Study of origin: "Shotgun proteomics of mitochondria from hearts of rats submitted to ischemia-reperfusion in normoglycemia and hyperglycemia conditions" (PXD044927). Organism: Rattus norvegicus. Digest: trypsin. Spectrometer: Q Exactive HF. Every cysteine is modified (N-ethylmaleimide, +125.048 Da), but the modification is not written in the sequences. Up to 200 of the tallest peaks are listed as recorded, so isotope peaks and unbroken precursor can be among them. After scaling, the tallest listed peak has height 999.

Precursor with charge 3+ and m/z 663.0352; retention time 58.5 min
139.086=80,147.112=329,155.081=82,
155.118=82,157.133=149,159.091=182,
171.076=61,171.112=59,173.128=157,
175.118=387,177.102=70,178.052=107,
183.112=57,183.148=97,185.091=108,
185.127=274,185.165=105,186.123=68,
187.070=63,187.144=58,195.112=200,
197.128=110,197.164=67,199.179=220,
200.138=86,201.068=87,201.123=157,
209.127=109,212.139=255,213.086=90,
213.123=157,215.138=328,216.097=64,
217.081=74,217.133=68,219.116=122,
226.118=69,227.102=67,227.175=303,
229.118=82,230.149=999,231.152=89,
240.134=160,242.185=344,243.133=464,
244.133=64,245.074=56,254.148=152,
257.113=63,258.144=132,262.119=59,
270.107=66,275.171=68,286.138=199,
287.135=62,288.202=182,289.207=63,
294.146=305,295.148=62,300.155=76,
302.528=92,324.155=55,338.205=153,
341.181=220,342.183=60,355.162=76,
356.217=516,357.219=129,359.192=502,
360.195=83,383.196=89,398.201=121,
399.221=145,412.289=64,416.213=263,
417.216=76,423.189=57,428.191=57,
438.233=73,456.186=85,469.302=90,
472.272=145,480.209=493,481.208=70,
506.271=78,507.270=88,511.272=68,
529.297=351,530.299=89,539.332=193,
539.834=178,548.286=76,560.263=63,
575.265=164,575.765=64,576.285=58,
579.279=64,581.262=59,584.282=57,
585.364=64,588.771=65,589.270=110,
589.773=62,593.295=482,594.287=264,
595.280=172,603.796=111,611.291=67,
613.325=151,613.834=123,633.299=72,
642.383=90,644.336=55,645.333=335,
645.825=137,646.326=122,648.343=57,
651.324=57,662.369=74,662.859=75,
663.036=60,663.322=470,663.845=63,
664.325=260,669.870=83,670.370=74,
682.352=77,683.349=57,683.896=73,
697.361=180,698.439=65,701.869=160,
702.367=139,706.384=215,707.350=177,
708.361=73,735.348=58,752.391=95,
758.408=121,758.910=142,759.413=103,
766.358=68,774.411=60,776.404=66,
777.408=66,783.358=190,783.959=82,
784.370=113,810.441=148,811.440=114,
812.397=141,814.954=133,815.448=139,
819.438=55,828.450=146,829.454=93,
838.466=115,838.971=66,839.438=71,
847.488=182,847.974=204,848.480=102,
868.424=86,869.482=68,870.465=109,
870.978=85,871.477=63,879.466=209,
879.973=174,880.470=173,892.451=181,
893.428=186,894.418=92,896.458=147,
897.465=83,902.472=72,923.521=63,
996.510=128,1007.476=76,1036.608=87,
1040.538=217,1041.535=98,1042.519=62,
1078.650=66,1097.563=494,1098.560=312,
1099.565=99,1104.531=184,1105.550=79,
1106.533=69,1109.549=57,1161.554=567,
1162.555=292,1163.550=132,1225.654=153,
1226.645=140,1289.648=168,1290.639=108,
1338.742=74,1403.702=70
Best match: TKEILLKGPDWILGEM(+15.99)K
ID confidence: high
Other possibilities: -
Modifications: oxidation on M16 | Calculated monoisotopic mass: 1986.0860 Da | Explained intensity: 46% | Cleavages seen: 15 of 16 | Protein match: NADH dehydrogenase [ubiquinone] flavoprotein 1, mitochondrial (Ndufv1, A0A8I6ALF5) | Protein positions: 65-81 | Neutral mass: 1986.084 Da | Order not shown by the fragments: T1-K2
Fragment matches:
- b2, 230.149
- y10, 1161.554
- int EIL, 356.217
- b3, 359.192
- y10-CH4SO, 1097.563
- y4, 480.209
- y5, 593.295
- y5-CH4SO, 529.297
- y11^2+, 645.333
- y1, 147.112
- y10-CH4SO isotope, 1098.560
- y2, 294.146
- y10 isotope, 1162.555
- y4-CH4SO, 416.213
- b2-H2O, 212.139
- b3-H2O, 341.181
- y9-CH4SO, 1040.538
- y6, 706.384
- y15^2+, 879.466
- y9, 1104.531
- b15^2+, 847.488
- W immonium, 159.091
- y7, 892.451
- y15^2+ isotope, 879.973
- y15^2+ 2nd isotope, 880.470
- y11, 1289.648
- y12^2+, 701.869
- b2-NH3, 213.123
- int EIL-H2O, 338.205
- y11-CH4SO, 1225.654
- y11-CH4SO^2+, 613.325
- b4, 472.272
- y13^2+ isotope, 758.910
- y12^2+ isotope, 702.367
- y14^2+, 814.954
- y10 2nd isotope, 1163.550
- int EIL isotope, 357.219
- y13^2+, 758.408
- int KGPD, 398.201
- b15-H2O^2+, 838.466
- y15-H2O^2+, 870.465
- y13^2+ 2nd isotope, 759.413
- y10-CH4SO 2nd isotope, 1099.565
- y9-CH4SO isotope, 1041.535
- y6-CH4SO, 642.383
- int EILL, 469.302
- y5-CH4SO isotope, 530.299
- b2 isotope, 231.152
- y15-NH3^2+, 870.978
- int GPDW, 456.186
- b3 isotope, 360.195
- y12-CH4SO^2+, 669.870
- int PDWILG, 682.352
- int LGE, 300.155
- y4-CH4SO isotope, 417.216
- y8, 1007.476
- y12-CH4SO^2+ isotope, 670.370
- y12-CH4SO, 1338.742
- y4 isotope, 481.208
- b15-H2O^2+ isotope, 838.971
- int GPD, 270.107
- b6, 698.439
- int LLKG, 412.289
- b5, 585.364
- y15-NH3^2+ isotope, 871.477
- y2 isotope, 295.148
- b3-H2O isotope, 342.183
- prec^3+, 663.036
- y3, 423.189